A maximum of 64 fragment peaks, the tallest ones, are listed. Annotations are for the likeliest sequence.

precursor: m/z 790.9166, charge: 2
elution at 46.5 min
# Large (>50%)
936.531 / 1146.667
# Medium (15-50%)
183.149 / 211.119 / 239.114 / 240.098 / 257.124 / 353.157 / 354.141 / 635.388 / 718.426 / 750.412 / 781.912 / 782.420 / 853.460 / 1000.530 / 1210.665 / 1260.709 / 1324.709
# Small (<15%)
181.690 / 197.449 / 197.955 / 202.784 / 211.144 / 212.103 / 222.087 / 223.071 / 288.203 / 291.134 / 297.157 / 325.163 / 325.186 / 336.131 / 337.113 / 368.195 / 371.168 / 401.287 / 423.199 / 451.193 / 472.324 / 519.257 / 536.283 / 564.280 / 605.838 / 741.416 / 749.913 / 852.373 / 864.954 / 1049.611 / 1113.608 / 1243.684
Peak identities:
y2	288.20
y3	401.29
y4	472.32
y5	635.39
y6	782.42
y7	853.46
y8	1000.53
y9	1113.61
y10	1210.67
y10++	605.84
y11	1324.71
b2	257.12
b3	371.17
y6-CH4SO	718.43
y8-CH4SO	936.53
y9-CH4SO	1049.61
y10-CH4SO	1146.67
y11-CH4SO	1260.71
b2-H2O	239.11
b2-NH3	240.10
b3-H2O	353.16
b3-NH3	354.14
b4-NH3	451.19
b5-NH3	564.28
p-H2O++	781.91
int PI-CO	183.15
int PI	211.14
int NP	212.10
int NPI	325.19
Possible sequences:
1. QQNPIFAM[Oxidation]YALLR (0.99)
Mods: oxidation on M8; Calculated monoisotopic mass: 1579.8181 Da; Bond coverage: 10 of 12; Protein match: Phytoene desaturase (CT1386, Q8KCM8); Location: 49-61; Protein's organism: Chlorobaculum tepidum; Observed mass: 1579.819 Da; Order not shown by the fragments: L12-R13

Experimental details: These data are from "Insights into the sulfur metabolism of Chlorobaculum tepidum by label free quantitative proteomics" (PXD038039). Sample organism: Chlorobaculum tepidum TLS. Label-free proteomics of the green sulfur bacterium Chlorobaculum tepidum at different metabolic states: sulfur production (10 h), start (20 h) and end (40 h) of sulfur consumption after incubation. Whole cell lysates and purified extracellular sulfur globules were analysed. Experimental condition: material: extracellular sulfur globules; time: 40 hours post incubation. Digestion of the proteins employed trypsin. Precursor fragmentation: HCD.